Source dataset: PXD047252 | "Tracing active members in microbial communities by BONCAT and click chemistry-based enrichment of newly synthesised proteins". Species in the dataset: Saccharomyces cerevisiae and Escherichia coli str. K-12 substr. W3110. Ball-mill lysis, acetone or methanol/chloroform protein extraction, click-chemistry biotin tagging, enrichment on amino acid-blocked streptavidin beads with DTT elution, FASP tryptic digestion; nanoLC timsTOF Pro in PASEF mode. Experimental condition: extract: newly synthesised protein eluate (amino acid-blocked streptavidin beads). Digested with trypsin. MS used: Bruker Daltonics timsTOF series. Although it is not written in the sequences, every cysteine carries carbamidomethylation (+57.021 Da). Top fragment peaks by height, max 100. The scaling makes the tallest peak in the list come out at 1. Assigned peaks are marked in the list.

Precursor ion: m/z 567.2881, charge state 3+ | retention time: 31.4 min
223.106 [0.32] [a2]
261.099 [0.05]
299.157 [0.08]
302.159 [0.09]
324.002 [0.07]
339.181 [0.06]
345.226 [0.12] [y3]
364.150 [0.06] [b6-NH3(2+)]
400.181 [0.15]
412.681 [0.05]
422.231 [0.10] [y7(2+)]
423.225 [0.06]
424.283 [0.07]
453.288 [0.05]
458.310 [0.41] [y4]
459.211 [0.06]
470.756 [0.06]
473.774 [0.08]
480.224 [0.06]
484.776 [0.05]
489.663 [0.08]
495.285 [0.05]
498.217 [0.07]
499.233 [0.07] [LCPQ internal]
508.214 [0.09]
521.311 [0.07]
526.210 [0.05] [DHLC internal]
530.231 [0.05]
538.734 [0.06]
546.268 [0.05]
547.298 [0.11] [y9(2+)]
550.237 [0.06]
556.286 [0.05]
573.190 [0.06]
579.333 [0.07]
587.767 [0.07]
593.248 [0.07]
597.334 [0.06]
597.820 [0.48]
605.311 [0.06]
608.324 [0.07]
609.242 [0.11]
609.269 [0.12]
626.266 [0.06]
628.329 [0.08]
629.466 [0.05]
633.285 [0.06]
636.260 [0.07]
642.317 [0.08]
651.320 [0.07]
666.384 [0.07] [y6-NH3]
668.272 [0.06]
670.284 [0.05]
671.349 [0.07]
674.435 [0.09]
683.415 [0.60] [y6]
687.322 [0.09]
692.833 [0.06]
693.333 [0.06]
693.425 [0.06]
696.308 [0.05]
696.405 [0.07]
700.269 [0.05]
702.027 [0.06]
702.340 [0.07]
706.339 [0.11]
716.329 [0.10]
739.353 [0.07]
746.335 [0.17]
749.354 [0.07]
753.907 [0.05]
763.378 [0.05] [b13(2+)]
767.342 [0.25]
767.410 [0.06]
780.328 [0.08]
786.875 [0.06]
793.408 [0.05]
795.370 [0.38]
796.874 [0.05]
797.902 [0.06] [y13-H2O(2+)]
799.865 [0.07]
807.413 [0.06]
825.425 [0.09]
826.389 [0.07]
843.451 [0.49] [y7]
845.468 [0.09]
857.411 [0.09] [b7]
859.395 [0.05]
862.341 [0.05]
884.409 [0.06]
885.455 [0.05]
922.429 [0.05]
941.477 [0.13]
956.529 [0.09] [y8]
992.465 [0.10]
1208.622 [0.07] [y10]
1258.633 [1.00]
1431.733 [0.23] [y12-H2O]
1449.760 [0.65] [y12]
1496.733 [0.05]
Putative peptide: SYLQDHLCPQLIGR - 99%
Modifications: only the fixed ones; Chemical formula: C74H118N22O22S; Bond coverage: 9 of 13; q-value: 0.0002; Source protein: Starvation-sensing protein RspA (rspA, P38104); Protein positions: 45-58